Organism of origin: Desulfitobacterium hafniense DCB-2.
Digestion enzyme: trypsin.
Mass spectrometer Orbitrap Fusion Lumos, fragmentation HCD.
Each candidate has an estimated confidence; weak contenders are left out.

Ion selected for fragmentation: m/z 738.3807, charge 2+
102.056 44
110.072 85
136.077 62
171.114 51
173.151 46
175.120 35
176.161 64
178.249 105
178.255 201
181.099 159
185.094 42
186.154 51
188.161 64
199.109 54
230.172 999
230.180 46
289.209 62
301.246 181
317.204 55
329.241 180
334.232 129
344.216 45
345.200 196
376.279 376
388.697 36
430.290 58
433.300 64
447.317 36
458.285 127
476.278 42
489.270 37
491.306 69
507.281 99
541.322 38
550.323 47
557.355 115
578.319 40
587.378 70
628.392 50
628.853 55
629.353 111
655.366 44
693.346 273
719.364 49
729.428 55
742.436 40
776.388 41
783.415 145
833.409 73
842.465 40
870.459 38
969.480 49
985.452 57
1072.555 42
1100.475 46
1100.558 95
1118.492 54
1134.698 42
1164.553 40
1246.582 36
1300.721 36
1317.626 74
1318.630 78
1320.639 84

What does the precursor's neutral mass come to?
Evaluating 2 × (m/z − 1.00728) gives 1474.747 Da.

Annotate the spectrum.
102.056 imm(E) | 136.077 imm(Y) | 230.172 whole tag | 289.209 a1 | 317.204 b1 | 376.279 y1 | 489.270 b2-H2O | 491.306 y2 | 507.281 b2 | 550.323 a3 | 578.319 b3 | 693.346 b4 | 783.415 y4 | 969.480 y6 | 985.452 b6 | 1100.475 b7

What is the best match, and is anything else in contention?
[+229.1629]-SW[+3.9949]ADYEDK[+229.1629], 90%

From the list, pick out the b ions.
b1, b2, b3, b4, b6 and b7.

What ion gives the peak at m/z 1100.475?
m/z 1100.475 represents b7, namely the first 7 residues (SWADYED), charge 1+.

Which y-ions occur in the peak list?
y1, y2, y4 and y6.